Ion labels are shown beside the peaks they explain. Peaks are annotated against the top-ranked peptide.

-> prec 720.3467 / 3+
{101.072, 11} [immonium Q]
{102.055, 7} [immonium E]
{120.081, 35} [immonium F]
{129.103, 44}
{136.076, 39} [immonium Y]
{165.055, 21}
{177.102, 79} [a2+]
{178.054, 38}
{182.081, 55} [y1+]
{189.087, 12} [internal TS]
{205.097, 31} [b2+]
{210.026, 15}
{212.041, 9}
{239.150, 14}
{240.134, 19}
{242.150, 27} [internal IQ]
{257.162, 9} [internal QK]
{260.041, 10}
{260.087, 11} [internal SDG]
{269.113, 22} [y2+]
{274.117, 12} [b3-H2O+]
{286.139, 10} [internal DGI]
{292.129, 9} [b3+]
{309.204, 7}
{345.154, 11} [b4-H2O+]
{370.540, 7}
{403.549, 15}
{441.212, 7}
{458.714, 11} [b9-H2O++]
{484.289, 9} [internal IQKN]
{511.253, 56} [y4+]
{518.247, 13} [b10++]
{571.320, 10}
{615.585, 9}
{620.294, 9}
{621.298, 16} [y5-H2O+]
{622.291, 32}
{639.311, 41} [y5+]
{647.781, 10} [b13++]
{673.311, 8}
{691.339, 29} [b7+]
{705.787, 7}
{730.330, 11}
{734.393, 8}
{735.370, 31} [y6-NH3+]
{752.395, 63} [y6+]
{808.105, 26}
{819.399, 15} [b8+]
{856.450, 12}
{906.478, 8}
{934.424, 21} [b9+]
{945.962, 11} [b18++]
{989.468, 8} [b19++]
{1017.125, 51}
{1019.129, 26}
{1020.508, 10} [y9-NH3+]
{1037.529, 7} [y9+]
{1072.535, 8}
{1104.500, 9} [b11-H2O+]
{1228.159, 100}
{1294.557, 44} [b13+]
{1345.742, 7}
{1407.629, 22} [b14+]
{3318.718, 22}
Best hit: GFSAKEAQDTSDGIIQKNSY
Estimated confidence: confident
Modified residues: none | Precursor error: +0.2 ppm | Backbone bonds with an ion: 13 of 19 | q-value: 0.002 | Stretches of unproven order: G1-F2, A4-A7, D12-G13, K17-N18

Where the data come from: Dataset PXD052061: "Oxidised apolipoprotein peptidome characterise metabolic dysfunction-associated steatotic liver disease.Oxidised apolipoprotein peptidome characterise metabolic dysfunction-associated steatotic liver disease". Material from Homo sapiens was analysed. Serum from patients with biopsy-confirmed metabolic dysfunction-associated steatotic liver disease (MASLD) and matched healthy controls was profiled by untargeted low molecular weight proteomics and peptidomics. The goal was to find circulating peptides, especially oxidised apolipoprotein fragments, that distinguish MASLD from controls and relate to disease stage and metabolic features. Experimental condition: material: serum. Proteolytic digestion was not part of the sample preparation. The spectra were recorded on Q Exactive.